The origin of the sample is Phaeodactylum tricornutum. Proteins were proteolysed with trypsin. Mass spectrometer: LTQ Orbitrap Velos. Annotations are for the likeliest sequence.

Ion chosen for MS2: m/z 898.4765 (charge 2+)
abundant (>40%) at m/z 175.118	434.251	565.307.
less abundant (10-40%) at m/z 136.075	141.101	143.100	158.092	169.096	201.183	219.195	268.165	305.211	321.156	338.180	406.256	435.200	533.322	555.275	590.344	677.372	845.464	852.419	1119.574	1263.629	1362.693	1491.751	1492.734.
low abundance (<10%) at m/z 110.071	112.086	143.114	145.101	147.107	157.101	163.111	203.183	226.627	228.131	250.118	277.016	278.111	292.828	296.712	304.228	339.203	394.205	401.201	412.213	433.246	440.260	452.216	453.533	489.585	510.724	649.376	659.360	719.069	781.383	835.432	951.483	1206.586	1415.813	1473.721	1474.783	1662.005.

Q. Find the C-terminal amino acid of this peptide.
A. That is arginine (R).

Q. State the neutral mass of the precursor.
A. 1794.938 Da, calculated as (m/z − 1.00728) × 2.

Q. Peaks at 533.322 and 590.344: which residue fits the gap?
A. The observed gap, 57.022, agrees with the residue mass of glycine (G), 57.021.

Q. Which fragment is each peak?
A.
* 175.118 = y1 +R
* 338.180 = y2 +Y
* 565.307 = y4 +IN
* 781.383 = y6 +TD
* 852.419 = y7 +A
* 951.483 = y8 +V
* 1119.574 = y10 +PA
* 1263.629 = y12 +GS
* 1362.693 = y13 +V
* 434.251 = b1 +[iTRAQ8plex]-E
* 533.322 = b2 +V
* 590.344 = b3 +G
* 677.372 = b4 +S
* 845.464 = b6 +PA
* 158.092 = y1-NH3
* 321.156 = y2-NH3
* 435.200 = y3-NH3
* 659.360 = b4-H2O
* 406.256 = a1
* 649.376 = a4
* 141.101 = int. PA-CO
* 169.096 = int. PA
* 228.131 = int. IN
* 250.118 = int. NY-CO
* 268.165 = int. PAV
* 278.111 = int. NY
* 339.203 = int. PAVA
* 401.201 = int. ATDI
* 555.275 = int. PAVATD
* 112.086 = R-NH3 immonium
* 136.075 = Y immonium
* 305.211 = intact tag

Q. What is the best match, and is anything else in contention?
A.
  [iTRAQ8plex]-EVGSPAVATDINYR [very high, 99%]